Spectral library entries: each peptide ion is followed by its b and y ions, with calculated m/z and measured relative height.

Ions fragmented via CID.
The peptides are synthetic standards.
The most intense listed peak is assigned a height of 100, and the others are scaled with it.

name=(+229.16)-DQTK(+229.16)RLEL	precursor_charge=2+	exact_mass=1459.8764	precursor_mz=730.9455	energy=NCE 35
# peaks
[1116.694, 11] = y7
[988.635, 3] = y6
[931.561, 2] = b4
[887.588, 3] = y5
[665.398, 63] = b7^2
[600.877, 11] = b6^2
[574.303, 1] = b3
[558.851, 100] = y7^2
[544.335, 11] = b5^2
[530.330, 3] = y4
[494.821, 1] = y6^2
[473.256, 2] = b2
[345.197, 10] = b1

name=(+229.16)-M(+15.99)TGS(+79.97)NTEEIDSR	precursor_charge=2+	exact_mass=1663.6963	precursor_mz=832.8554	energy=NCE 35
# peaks
[1490.592, 7] = b11
[1403.560, 84] = b10
[1288.533, 35] = b9
[1187.458, 4] = y10
[1175.449, 22] = b8
[1130.436, 7] = y9
[1046.406, 16] = b7
[963.438, 65] = y8
[917.364, 3] = b6
[849.395, 17] = y7
[816.316, 52] = b5
[748.347, 35] = y6
[702.273, 10] = b4
[644.756, 63] = y11^2
[619.305, 59] = y5
[594.232, 3] = y10^2
[535.275, 7] = b3
[490.262, 37] = y4
[482.223, 6] = y8^2
[478.253, 6] = b2
[425.201, 4] = y7^2
[377.178, 28] = y3
[262.151, 100] = y2

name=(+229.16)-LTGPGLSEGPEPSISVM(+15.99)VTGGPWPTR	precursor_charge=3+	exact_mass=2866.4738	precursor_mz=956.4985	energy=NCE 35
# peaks
[1997.046, 2] = b18
[1750.943, 8] = b16
[1651.874, 4] = b15
[1600.815, 17] = y15
[1564.842, 46] = b14
[1451.758, 4] = b13
[1364.726, 4] = b12
[1303.646, 38] = y12
[1267.673, 81] = b11
[1263.121, 6] = y25^2
[1216.614, 17] = y11
[1212.597, 10] = y24^2
[1184.086, 71] = y23^2
[1138.631, 4] = b10
[1135.560, 6] = y22^2
[1117.546, 42] = y10
[1107.049, 23] = y21^2
[1050.507, 23] = y20^2
[1041.578, 35] = b9
[1006.991, 21] = y19^2
[984.556, 46] = b8
[970.510, 19] = y9
[942.470, 44] = y18^2
[913.959, 40] = y17^2
[871.442, 67] = y8
[865.433, 27] = y16^2
[855.514, 29] = b7
[800.911, 100] = y15^2
[770.394, 69] = y7
[768.482, 52] = b6
[752.385, 6] = y14^2
[713.373, 73] = y6
[708.869, 10] = y13^2
[656.352, 29] = y5
[655.398, 17] = b5
[652.327, 12] = y12^2
[608.811, 4] = y11^2
[598.376, 4] = b4
[559.299, 10] = y4
[501.323, 10] = b3
[485.759, 4] = y9^2
[444.302, 10] = b2
[373.219, 27] = y3
[343.254, 17] = b1

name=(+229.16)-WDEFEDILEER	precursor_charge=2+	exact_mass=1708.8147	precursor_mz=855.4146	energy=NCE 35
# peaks
[1535.710, 12] = b10
[1406.668, 26] = b9
[1294.580, 16] = y10
[1277.625, 16] = b8
[1179.553, 35] = y9
[1164.541, 21] = b7
[1051.457, 100] = b6
[1050.510, 22] = y8
[936.430, 14] = b5
[903.442, 5] = y7
[807.387, 9] = b4
[774.399, 17] = y6
[660.319, 26] = b3
[659.372, 81] = y5
[546.288, 5] = y4
[531.276, 45] = b2
[433.204, 3] = y3
[416.250, 9] = b1
[387.703, 2] = y6^2
[304.162, 16] = y2

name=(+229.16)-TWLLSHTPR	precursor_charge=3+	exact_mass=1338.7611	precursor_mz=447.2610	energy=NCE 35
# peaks
[830.497, 21] = b5
[743.465, 42] = b4
[710.394, 15] = y6
[630.381, 100] = b3
[597.310, 80] = y5
[583.332, 1] = b8^2
[534.806, 13] = b7^2
[517.297, 24] = b2
[510.278, 45] = y4
[484.282, 11] = b6^2
[412.243, 2] = y7^2
[373.219, 41] = y3
[355.701, 15] = y6^2
[331.218, 2] = b1
[299.159, 29] = y5^2
[272.172, 16] = y2
[255.643, 20] = y4^2
[175.119, 5] = y1

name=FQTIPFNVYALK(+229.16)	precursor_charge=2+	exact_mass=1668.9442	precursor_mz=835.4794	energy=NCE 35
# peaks
[1394.824, 5] = y10
[1294.683, 8] = b11
[1293.777, 4] = y9
[1181.599, 75] = b10
[1180.693, 100] = y8
[1083.640, 2] = y7
[947.499, 4] = b8
[936.572, 13] = y6
[822.529, 4] = y5
[761.945, 5] = y11^2
[734.387, 13] = b6
[723.460, 20] = y4
[697.916, 5] = y10^2
[647.392, 3] = y9^2
[590.850, 16] = y8^2
[587.319, 1] = b5
[560.397, 7] = y3
[490.266, 14] = b4
[489.360, 8] = y2
[377.182, 12] = b3
[376.276, 25] = y1
[276.134, 9] = b2

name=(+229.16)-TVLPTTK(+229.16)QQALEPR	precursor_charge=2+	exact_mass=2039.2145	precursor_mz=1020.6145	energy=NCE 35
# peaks
[1866.110, 3] = b13
[1769.057, 52] = b12
[1710.011, 10] = y13
[1640.015, 10] = b11
[1610.943, 22] = y12
[1526.931, 4] = b10
[1497.859, 100] = y11
[1455.894, 5] = b9
[1400.806, 4] = y10
[1327.835, 5] = b8
[1299.758, 6] = y9
[1199.776, 7] = b7
[1198.711, 5] = y8
[933.559, 5] = b13^2
[885.032, 29] = b12^2
[855.509, 5] = y13^2
[842.518, 5] = b6
[841.453, 8] = y7
[820.511, 7] = b11^2
[805.975, 19] = y12^2
[763.969, 5] = b10^2
[749.433, 29] = y11^2
[741.471, 3] = b5
[728.450, 3] = b9^2
[713.394, 4] = y6
[650.383, 2] = y9^2
[585.336, 3] = y5
[543.370, 45] = b3
[514.298, 2] = y4
[430.286, 31] = b2
[401.214, 2] = y3
[331.218, 12] = b1

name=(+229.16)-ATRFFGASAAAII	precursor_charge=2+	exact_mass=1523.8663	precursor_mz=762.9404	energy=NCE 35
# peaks
[1280.695, 6] = b11
[1209.658, 2] = b10
[1138.621, 1] = b9
[980.552, 1] = b7
[697.393, 61] = b12^2
[640.851, 100] = b11^2
[605.333, 30] = b10^2
[569.814, 7] = b9^2
[534.295, 2] = b8^2

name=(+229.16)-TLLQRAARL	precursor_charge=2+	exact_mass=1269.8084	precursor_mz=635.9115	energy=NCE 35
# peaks
[983.620, 2] = b7
[940.605, 1] = y8
[841.546, 2] = b5
[685.445, 1] = b4
[586.378, 3] = y5
[570.364, 100] = b8^2
[557.386, 10] = b3
[492.314, 3] = b7^2
[470.806, 1] = y8^2
[444.302, 2] = b2
[430.277, 2] = y4
[421.276, 1] = b5^2
[331.218, 1] = b1

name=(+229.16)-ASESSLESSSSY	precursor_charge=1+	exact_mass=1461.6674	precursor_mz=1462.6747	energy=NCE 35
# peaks
[1281.601, 32] = b11
[1194.569, 29] = b10
[1162.475, 1] = y11
[1107.537, 32] = b9
[1020.505, 45] = b8
[933.473, 100] = b7
[804.430, 41] = b6
[691.346, 31] = b5
[604.314, 14] = b4
[517.282, 17] = b3